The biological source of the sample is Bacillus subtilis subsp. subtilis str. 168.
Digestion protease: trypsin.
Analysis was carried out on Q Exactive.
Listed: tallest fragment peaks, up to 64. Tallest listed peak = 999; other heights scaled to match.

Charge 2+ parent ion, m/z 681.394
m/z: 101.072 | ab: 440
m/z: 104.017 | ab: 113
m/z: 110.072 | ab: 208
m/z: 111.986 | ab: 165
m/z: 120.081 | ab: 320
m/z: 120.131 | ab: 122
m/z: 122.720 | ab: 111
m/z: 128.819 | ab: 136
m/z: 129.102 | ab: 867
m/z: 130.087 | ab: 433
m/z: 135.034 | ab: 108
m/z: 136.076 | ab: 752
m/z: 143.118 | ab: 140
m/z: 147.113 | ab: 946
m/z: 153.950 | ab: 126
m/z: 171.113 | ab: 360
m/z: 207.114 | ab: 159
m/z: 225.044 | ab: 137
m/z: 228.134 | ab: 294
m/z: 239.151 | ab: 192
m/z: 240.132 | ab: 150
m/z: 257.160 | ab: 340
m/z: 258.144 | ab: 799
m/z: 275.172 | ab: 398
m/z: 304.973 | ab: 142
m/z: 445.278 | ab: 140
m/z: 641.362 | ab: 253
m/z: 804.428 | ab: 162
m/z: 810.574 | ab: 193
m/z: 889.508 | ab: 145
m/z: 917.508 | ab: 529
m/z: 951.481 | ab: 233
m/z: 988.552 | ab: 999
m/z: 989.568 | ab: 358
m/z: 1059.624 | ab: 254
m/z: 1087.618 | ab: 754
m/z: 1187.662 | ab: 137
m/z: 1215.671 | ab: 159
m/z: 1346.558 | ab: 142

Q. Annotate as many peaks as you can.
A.
| m/z | ion |
|---|---|
| 147.11 | y1 |
| 275.17 | y2 |
| 445.28 | y4 |
| 641.36 | b5 |
| 804.43 | b6 |
| 917.51 | b7 |
| 988.55 | b8 |
| 1087.62 | b9 |
| 1215.67 | b10 |
| 129.10 | y1-H2O |
| 130.09 | y1-NH3 |
| 257.16 | y2-H2O |
| 258.14 | y2-NH3 |
| 1059.62 | y9-NH3 |
| 143.12 | internal AV-CO |
| 171.11 | internal AV |
| 228.13 | internal VQ |
| 101.07 | imm. Q |
| 136.08 | imm. Y |

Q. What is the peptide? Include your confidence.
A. ERILEYLAVQK
Assignment confidence: 99%

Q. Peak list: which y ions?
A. y1, y2 and y4.

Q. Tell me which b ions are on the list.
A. b5, b6, b7, b8, b9 and b10.

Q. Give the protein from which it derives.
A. Lon protease 1 (lon1, P37945), residues 330 to 340.